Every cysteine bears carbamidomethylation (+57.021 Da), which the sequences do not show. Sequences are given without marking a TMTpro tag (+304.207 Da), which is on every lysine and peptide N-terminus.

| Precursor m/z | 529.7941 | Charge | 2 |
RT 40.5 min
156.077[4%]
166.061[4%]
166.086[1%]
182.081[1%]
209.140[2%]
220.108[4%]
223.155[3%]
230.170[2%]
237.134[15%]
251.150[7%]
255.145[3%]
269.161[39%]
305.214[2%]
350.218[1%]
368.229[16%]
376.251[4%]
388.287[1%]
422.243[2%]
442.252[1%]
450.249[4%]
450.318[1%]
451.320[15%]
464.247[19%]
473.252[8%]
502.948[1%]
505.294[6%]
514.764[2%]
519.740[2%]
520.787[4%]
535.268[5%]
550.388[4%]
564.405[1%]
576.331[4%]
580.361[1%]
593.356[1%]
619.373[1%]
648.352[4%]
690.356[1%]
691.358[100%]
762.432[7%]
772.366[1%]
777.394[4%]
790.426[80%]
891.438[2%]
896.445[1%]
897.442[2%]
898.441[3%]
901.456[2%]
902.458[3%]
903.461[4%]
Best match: AEADVHL (confidence 0.99)
Modifications: only the fixed ones; Formula: C40[13C]7H76N10[15N]2O15; Calculated mass: 1057.5729 Da; Precursor mass error: +0.7 ppm; Bonds covered: 6 of 6; Protein: Microtubule-associated protein 1B (Map1b, P14873); Protein positions: 977-983; Neutral mass: 1057.574 Da; Cleavage: one end was not made by the enzyme; Residues whose order the peaks leave open: none
Assigned peaks: 209.140 int(VH-CO), 237.134 int(VH), 251.150 y2-H2O, 269.161 y2, 305.214 tag ion, 350.218 y3-H2O, 368.229 y3, 376.251 b1, 464.247 b6(2+), 505.294 b2, 520.787 p-H2O(2+), 576.331 b3, 691.358 b4, 762.432 a5, 790.426 b5

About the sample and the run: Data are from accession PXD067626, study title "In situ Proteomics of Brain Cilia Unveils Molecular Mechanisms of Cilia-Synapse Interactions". Sampled organism(s): Mus musculus. Sample conditions: extract: streptavidin-enriched biotinylated proteins; fraction: fraction 1. Proteolysis was carried out with trypsin. Ion dissociation was performed by HCD.